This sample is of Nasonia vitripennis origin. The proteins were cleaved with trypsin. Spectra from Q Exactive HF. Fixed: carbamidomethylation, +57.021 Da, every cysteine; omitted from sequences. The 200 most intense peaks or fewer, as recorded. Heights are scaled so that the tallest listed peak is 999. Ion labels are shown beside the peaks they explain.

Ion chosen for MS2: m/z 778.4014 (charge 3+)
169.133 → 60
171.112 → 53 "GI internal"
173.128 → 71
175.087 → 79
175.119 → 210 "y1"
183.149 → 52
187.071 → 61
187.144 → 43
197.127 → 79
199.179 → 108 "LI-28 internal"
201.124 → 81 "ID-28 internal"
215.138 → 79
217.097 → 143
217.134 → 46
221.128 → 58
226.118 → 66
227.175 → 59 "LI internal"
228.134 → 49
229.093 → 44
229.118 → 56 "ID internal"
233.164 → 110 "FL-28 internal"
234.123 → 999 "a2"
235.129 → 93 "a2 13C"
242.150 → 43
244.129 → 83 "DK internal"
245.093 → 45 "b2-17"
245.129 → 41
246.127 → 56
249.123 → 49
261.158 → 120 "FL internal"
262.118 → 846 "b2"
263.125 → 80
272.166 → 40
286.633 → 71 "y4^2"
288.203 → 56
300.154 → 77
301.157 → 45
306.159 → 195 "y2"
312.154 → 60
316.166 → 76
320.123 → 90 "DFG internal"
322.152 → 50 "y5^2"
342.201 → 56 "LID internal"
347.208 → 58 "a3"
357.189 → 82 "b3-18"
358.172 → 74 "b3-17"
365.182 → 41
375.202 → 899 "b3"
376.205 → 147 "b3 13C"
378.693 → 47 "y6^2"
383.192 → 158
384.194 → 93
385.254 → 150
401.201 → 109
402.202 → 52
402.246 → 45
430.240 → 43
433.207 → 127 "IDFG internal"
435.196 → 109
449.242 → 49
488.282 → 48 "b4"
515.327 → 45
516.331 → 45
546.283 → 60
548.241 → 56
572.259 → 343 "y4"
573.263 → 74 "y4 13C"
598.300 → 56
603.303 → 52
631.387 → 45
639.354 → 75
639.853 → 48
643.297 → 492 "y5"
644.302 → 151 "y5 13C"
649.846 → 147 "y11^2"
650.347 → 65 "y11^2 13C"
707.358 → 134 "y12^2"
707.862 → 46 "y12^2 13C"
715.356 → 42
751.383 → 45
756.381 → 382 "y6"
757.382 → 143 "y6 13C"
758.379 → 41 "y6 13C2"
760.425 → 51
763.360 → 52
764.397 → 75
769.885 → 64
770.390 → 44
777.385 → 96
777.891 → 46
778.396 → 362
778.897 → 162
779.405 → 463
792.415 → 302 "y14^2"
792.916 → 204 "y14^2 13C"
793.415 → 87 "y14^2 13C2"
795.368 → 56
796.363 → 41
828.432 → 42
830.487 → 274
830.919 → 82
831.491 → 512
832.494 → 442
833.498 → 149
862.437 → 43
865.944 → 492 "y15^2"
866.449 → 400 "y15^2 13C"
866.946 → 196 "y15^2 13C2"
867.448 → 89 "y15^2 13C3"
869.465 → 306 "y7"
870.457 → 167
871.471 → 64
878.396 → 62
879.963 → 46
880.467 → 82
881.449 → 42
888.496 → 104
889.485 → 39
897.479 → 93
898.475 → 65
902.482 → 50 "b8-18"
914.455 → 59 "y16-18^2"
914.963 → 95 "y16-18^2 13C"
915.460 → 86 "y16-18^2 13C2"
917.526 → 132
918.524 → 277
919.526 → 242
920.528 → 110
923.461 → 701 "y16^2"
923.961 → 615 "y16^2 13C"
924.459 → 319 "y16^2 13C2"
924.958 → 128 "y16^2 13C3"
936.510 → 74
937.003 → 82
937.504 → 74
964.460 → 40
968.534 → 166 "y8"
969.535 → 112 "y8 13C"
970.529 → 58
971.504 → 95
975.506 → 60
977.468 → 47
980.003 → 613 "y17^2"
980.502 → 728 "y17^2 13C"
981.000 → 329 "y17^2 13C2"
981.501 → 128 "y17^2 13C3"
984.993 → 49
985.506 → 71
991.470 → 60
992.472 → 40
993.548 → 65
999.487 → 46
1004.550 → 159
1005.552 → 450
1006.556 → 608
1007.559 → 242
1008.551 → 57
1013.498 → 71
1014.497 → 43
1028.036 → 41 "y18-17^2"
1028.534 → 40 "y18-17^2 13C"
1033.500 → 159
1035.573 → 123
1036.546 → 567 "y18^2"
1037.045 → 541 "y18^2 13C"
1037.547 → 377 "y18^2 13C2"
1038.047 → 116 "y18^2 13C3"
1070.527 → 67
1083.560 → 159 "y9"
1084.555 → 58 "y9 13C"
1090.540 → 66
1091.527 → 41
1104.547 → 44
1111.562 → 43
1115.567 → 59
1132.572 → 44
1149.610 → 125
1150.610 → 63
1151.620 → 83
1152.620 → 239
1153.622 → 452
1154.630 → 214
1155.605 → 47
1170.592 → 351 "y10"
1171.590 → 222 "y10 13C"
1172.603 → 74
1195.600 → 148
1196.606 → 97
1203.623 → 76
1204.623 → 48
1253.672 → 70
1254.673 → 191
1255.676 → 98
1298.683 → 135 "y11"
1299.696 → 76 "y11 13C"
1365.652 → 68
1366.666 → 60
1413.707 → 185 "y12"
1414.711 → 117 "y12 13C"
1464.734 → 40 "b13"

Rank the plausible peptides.
1. NFLIDFGIDKSDVLLAHEMR | very strong, 99%

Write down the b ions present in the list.
b2, b3, b4 and b13.